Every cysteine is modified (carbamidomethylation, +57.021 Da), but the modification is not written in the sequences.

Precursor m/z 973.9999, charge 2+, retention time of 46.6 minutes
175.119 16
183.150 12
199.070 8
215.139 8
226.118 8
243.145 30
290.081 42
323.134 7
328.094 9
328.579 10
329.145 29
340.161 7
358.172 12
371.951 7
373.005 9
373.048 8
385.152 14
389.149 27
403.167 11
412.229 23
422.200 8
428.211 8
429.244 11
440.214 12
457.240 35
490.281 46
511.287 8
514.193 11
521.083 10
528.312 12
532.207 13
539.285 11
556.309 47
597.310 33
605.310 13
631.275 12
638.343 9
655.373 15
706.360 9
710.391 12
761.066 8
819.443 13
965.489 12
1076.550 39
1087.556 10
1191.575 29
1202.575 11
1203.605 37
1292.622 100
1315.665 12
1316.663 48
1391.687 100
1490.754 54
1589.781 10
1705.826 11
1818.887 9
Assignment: KNDVVVTDQELTDAIMR
Estimated confidence: 99%
Alternative assignments: none
PTMs: none
Theoretical neutral mass: 1945.9779 Da
Explained intensity: 60%
Backbone bonds with an ion: 13 of 16
Source protein: Trigger factor (tig, B8GX17)
Residues: 369-385
Protein's organism: Caulobacter vibrioides
Observed mass: 1945.985 Da
Residues whose order the peaks leave open: Q9-E10, A14-M16
Explained peaks: y1+ = 175.119 | internal LT = 215.139 | b2-NH3+ = 226.118 | b2+ = 243.145 | internal NDV = 329.145 | b3-H2O+ = 340.161 | b3+ = 358.172 | a4+ = 429.244 | b4-NH3+ = 440.214 | b4+ = 457.240 | y4+ = 490.281 | a5+ = 528.312 | b5-NH3+ = 539.285 | b5+ = 556.309 | y5+ = 605.310 | b6-NH3+ = 638.343 | b6+ = 655.373 | y6+ = 706.360 | y7+ = 819.443 | parent-NH3++ = 965.489 | y9+ = 1076.550 | y10+ = 1191.575 | y11+ = 1292.622 | y12+ = 1391.687 | y13+ = 1490.754 | y16+ = 1818.887

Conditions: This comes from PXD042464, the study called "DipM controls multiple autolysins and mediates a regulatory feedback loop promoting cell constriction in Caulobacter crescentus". Species: Caulobacter vibrioides. Experimental condition: strain: NA1000 derivative; material: cells; extract: anti-FLAG co-immunoprecipitation after formaldehyde crosslinking. Proteins were proteolysed with trypsin. The spectra come from Q Exactive Plus, and fragmentation was by HCD.